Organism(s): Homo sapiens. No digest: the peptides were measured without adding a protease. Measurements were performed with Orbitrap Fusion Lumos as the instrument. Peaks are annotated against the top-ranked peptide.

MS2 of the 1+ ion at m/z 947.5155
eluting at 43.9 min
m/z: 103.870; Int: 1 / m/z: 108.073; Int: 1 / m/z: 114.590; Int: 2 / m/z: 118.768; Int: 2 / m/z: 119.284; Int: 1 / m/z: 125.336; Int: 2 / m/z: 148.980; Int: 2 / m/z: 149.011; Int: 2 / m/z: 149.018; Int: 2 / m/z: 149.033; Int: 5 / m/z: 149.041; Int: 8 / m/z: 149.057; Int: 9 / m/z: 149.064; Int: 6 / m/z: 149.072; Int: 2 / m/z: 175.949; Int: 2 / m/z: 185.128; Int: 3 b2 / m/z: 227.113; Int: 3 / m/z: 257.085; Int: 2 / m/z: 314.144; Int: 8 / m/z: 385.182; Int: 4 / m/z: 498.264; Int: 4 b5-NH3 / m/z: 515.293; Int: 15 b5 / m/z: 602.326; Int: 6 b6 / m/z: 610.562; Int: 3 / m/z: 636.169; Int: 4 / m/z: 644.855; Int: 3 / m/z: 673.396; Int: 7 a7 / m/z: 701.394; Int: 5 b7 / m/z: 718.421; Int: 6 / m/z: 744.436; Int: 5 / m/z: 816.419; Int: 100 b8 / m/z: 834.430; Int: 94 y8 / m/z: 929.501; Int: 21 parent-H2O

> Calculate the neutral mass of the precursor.
Neutral mass: 946.508 Da; formula: (m/z − 1.00728) × 1.

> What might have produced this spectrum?
IASSRSVDL, probability 99%

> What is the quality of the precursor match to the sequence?
The error is -0.1 ppm relative to the theoretical m/z of 947.5156.

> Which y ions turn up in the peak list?
y8.

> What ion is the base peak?
The peak at m/z 816.419 comes from b8, that is, the first 8 residues (IASSRSVD), charge 1+.